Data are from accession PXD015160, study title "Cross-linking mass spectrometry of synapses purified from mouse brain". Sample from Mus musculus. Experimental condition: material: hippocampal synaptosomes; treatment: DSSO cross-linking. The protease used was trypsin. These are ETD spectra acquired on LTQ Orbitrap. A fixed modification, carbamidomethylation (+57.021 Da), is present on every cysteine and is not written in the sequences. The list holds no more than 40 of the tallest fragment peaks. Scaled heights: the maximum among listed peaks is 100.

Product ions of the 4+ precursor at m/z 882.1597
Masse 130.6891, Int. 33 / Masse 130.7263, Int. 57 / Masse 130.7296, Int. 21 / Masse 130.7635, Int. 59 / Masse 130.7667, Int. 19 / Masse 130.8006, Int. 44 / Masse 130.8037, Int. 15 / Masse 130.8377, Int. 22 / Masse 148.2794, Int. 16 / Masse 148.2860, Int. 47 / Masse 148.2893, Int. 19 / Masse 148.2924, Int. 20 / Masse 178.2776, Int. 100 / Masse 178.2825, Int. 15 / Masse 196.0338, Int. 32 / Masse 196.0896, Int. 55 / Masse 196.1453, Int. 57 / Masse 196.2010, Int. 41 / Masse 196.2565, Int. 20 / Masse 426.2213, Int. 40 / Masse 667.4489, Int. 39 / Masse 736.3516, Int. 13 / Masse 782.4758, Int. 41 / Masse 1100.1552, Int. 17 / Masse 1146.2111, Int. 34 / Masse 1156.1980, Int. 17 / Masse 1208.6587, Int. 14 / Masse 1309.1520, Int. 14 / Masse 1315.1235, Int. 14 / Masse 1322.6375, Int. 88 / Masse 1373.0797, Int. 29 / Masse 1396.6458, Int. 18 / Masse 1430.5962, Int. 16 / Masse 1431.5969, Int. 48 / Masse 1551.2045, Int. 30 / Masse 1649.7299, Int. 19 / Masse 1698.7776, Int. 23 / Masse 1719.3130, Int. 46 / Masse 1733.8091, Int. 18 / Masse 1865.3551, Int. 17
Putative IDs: {"LVIPGGIDTSTHFHQTFM[Oxidation]NATCVDDFYHGTK": "uncertain"}
Ion assignments:
mz,ion
426.2213,z4
667.4489,c7
736.3516,z6
782.4758,c8
1208.6587,c12
1373.0797,z23^2
1430.5962,z24^2
1551.2045,c27^2
1698.7776,c30^2